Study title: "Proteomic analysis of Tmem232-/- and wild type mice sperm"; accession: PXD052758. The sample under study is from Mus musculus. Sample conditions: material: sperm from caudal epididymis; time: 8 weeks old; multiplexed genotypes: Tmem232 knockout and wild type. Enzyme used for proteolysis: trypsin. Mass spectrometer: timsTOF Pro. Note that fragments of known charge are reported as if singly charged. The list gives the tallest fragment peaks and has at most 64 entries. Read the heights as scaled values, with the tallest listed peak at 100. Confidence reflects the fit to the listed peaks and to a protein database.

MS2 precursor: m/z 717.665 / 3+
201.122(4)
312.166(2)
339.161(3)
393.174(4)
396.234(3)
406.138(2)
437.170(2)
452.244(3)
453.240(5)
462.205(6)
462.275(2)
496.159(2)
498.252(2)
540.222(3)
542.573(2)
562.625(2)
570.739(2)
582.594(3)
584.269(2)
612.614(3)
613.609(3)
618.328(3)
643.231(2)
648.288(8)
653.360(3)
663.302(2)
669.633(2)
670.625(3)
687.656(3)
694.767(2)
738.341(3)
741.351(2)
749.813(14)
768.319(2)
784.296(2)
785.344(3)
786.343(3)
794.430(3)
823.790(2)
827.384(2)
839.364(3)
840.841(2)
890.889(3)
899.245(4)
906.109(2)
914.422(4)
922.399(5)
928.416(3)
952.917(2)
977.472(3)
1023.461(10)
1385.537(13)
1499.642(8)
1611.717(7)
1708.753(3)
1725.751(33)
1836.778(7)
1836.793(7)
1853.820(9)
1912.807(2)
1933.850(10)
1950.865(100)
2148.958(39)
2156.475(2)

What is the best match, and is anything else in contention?
LSPQNLLSC(+57.02)DTHHQQGC(+57.02)R, probability 99%

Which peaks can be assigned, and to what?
[(1950.865, "y16"), (1725.751, "y14"), (749.813, "y12(2+)"), (1385.537, "y11"), (1023.461, "y8"), (1933.850, "y16-17"), (1853.820, "y15"), (648.288, "y5"), (1611.717, "y13"), (1836.793, "y15-17"), (922.399, "y7"), (393.174, "y6(2+)"), (201.122, "b2"), (1708.753, "y14-17"), (786.343, "y6 13C"), (785.344, "y6"), (653.360, "b6"), (768.319, "y6-17")]

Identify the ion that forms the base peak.
m/z 1950.865 is identified as y16, representing the last 16 residues (PQNLLSCDTHHQQGCR), charge 1+.